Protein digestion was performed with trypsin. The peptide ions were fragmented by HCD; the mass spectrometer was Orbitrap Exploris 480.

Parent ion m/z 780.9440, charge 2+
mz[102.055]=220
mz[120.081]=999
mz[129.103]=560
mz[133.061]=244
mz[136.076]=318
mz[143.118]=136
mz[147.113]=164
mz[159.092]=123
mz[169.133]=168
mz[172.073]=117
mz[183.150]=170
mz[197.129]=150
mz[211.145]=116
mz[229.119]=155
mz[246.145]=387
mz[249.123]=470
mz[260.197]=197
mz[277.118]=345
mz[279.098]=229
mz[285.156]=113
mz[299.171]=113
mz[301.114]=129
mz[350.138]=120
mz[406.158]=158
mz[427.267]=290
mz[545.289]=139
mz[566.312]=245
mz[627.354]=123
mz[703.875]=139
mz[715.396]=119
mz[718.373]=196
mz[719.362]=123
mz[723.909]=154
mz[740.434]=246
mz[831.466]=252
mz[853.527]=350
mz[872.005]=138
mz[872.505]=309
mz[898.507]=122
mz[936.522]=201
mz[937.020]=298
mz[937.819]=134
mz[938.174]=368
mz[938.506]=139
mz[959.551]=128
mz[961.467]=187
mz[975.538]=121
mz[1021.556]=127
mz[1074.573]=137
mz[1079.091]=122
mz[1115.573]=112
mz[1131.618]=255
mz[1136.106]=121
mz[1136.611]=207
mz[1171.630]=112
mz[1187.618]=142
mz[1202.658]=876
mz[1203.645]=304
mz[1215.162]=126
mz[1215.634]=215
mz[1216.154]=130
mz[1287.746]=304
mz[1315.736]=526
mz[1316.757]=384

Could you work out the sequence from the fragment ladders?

Precursor m/z 780.9440 at 2+ works out to 1559.873 Da neutral mass.

y-ion series, C-terminus onward, starting at 19.018 (water plus a proton):
y1 133.061: +114.043 = N
y2 246.145: +113.084 = L/I
y? 545.289: +299.144 = a gap that fits L/I + W (order open)
Last y ion to whole peptide (MH+): 1015.59 = a gap that this step does not resolve

b series, read from the N-terminus, starting from a proton (1.007):
b? 627.354: +626.347 = a gap that this step does not resolve
b? 740.434: +113.080 = L/I
b? 853.527: +113.093 = L/I
b? 1131.618: +278.091 = a gap that fits D + Y, or F + M, or M + M(+15.99) (order open)
b? 1202.658: +71.040 = A
b? 1315.736: +113.078 = L/I
Last b -> MH+ - H2O (whole peptide): 227.13 = a gap that fits A + R, or L/I + N, or Q + V (order open)

Across the two ladders, b 853.527 to the complement of y 545.289: 163.07 = Y
Across the two ladders, b 1131.618 to the complement of y 545.289: 115.02 = D

What the steps support is [gap 626.347]LLYDALLN; they leave the rest open. I and L are not distinguished.

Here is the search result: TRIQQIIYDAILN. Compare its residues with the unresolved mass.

626.347 = TRIQQ (calculated 626.350)
The peptide's calculated mass is 1559.867 Da.

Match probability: 99%
Peak assignments: b10 1202.66, b11 1315.74, y2 246.15, b7 853.53, immonium Y 136.08, a11 1287.75, b7^2 427.27, b9 1131.62, b6 740.43, b9^2 566.31, y1 133.06, y2-NH3 229.12, y5 545.29, b5 627.35